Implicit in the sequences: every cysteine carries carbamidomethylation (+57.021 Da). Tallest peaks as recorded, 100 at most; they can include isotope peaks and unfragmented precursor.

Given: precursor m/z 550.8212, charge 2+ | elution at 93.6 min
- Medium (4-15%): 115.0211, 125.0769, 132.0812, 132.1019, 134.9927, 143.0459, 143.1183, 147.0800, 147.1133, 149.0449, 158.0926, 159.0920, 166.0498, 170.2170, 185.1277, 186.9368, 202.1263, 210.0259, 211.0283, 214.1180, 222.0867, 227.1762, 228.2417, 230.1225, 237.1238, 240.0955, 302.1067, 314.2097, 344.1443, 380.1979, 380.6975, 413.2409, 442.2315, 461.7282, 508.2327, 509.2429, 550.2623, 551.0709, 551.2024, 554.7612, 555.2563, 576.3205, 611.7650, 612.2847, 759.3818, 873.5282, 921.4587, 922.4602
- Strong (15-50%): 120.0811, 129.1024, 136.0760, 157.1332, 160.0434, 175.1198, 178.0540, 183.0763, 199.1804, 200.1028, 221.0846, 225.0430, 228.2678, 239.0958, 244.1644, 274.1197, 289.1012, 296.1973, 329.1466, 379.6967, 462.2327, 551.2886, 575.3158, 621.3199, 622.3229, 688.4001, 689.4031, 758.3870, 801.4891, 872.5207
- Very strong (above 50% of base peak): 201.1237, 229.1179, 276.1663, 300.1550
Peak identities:
m/z 175.1198: y1+ +R
m/z 276.1663: y2+ +T
m/z 462.2327: y4+ +AD
m/z 575.3158: y5+ +L
m/z 688.4001: y6+ +I
m/z 801.4891: y7+ +L
m/z 872.5207: y8+ +A
m/z 229.1179: b2+ +DI
m/z 300.1550: b3+ +A
m/z 413.2409: b4+ +L
m/z 158.0926: y1-NH3+
m/z 201.1237: a2+
m/z 202.1263: a2+ M+1
m/z 230.1225: b2+ M+1
m/z 576.3205: y5+ M+1
m/z 689.4031: y6+ M+1
m/z 873.5282: y8+ M+1
Candidate peptides: {"DIALILADTR": "secure, 99%"}
Chemical formula: C48H85N13O16
Precursor mass error: +3.7 ppm
Bonds covered: 7 of 9
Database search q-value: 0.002
Source protein: E1 ubiquitin-activating enzyme (LOC112451892, A0A6J1PDP3)
Location: 204-213
Neutral mass: 1099.628 Da
Peptide ends: one end was not made by the enzyme

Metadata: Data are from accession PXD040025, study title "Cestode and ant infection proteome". Organism: Temnothorax nylanderi. The protein sample was treated with trypsin for digestion. Precursors were fragmented using HCD; instrument: Q Exactive HF.